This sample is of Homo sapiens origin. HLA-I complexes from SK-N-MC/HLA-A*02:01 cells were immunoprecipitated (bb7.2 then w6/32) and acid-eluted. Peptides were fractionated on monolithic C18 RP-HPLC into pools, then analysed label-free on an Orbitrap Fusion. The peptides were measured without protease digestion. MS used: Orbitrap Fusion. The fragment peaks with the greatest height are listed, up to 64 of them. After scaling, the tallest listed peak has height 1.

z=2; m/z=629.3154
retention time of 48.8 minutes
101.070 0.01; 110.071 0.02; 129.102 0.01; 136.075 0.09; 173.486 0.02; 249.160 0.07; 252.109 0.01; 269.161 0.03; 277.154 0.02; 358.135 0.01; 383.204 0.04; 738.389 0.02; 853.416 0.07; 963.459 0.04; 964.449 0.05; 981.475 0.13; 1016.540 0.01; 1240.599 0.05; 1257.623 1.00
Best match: YLQDNQINHI
Probability correct: 99%
Modifications: none | Theoretical neutral mass: 1256.6149 Da | Precursor mass error: +1.0 ppm | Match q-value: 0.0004 | Organism: Homo sapiens
Assigned peaks: 101.070 = Imm-Q, 110.071 = Imm-H, 136.075 = Imm-Y, 249.160 = a2, 269.161 = y2, 277.154 = b2, 358.135 = internal QDN, 383.204 = y3, 738.389 = y6, 853.416 = y7, 963.459 = y8-H2O, 964.449 = y8-NH3, 981.475 = y8, 1257.623 = precursor